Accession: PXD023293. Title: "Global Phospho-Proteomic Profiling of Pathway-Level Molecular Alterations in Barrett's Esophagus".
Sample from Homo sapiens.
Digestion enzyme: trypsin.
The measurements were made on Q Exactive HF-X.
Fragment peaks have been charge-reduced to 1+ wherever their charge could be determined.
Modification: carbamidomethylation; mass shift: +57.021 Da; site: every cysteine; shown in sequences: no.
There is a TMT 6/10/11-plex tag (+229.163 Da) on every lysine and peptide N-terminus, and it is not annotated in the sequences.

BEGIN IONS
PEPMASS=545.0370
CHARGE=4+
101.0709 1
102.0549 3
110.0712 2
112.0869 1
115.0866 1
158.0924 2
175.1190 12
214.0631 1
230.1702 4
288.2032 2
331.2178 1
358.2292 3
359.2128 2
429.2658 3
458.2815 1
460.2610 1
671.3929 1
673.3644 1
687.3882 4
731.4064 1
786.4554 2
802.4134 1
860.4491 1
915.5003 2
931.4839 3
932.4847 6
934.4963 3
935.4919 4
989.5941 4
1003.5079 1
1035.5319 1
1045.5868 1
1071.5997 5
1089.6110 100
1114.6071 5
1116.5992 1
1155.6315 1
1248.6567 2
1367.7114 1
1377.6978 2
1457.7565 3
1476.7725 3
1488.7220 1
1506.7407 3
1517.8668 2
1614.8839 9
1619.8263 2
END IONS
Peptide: QAELEEGRPQHQEQLR (secure, 99%)
Monoisotopic mass: 2176.1188 Da
Backbone bonds with an ion: 11 of 15
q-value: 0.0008
Species: Homo sapiens
Measured neutral mass: 2176.119 Da
Residues whose order the peaks leave open: G7-R8, P9-Q10, Q12-Q14
Interpreted peaks:
175.12 y1
288.20 y2
673.36 y5
1035.53 y8
1248.66 y10
1377.70 y11
1506.74 y12
1619.83 y13
358.23 b1
429.27 b2
671.39 b4
1367.71 b10
158.09 y1-NH3
1488.72 y12-H2O
101.07 immonium Q
102.05 immonium E
110.07 immonium H
112.09 immonium R-NH3
230.17 cleaved tag